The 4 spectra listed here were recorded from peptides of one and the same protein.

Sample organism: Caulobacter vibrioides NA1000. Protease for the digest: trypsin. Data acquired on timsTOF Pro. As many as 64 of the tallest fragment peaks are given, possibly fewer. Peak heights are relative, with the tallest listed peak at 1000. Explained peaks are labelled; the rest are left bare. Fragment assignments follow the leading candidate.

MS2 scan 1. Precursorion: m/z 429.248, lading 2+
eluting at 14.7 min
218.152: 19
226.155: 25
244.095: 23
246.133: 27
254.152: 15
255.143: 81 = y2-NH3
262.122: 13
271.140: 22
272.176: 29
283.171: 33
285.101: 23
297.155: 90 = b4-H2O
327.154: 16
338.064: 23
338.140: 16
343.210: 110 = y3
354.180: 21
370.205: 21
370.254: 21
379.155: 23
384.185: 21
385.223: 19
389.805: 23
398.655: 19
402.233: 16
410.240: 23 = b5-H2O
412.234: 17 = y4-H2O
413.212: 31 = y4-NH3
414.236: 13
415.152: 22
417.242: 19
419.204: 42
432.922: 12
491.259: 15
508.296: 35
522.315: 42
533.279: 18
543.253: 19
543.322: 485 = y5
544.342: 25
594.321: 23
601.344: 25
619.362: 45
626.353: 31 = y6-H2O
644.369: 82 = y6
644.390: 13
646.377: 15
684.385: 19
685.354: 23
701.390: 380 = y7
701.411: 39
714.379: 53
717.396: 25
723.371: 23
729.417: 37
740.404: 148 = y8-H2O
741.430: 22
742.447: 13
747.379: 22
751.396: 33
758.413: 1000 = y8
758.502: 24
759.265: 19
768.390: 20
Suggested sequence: VGGTLSAPR, probability 0.99

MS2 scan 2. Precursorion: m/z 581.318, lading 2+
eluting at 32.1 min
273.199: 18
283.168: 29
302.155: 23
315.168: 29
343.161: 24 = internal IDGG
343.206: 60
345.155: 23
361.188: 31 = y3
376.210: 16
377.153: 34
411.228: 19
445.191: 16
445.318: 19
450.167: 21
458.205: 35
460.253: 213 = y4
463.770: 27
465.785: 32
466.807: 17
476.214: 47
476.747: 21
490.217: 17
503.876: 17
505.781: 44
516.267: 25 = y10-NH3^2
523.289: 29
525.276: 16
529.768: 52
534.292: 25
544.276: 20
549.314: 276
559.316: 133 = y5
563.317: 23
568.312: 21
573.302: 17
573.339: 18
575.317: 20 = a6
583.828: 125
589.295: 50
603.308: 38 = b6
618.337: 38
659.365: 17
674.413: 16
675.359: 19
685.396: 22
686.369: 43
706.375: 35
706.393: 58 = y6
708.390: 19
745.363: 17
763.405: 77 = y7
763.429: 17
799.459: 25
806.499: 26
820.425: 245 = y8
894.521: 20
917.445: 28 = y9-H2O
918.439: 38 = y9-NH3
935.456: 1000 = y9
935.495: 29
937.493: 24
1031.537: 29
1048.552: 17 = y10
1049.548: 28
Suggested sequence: LIDGGFVVEGR, probability 0.99

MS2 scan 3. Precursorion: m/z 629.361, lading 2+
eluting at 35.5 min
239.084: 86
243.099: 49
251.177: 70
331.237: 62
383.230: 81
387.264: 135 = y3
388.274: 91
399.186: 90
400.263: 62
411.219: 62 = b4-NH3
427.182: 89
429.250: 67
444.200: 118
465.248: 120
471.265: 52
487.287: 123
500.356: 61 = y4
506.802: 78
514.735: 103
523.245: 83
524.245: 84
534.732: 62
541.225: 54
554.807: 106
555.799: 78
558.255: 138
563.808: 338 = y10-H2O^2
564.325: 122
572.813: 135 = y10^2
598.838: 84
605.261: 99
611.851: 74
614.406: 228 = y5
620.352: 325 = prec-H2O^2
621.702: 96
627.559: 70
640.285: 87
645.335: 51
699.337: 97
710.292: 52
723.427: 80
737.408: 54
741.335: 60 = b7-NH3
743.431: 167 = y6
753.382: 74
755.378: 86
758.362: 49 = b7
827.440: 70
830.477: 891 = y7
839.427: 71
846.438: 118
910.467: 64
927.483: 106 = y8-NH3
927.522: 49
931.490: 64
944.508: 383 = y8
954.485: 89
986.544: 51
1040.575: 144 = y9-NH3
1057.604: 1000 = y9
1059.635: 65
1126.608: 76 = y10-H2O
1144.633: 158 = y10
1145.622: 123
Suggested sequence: ISLNSENLVLR, probability 0.99

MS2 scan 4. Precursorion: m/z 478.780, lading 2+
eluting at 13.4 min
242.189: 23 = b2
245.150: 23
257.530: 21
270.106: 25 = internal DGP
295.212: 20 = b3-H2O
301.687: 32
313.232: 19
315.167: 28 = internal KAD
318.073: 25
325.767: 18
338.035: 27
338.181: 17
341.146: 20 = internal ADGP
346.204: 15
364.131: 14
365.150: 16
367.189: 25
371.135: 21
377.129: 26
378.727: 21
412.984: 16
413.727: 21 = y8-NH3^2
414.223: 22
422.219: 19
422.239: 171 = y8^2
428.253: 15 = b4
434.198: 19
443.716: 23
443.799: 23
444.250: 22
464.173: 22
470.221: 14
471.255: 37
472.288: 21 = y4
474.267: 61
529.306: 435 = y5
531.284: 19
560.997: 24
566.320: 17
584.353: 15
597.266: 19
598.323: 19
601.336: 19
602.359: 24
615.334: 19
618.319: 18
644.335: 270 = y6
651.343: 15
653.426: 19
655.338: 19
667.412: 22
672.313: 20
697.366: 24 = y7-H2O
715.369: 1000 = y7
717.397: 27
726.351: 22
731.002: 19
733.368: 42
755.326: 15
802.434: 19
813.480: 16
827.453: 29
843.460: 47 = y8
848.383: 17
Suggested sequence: IKADGPLSR, probability 0.99

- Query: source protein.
  Translocation and assembly module TamB C-terminal domain-containing protein (CCNA_01676, A0A0H3C8I6).

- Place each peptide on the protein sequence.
  ISLNSENLVLR (309-319), LIDGGFVVEGR (365-375), VGGTLSAPR (598-606), IKADGPLSR (750-758).

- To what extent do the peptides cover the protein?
  The peptides include 40 of the 1373 residues of the protein (3%).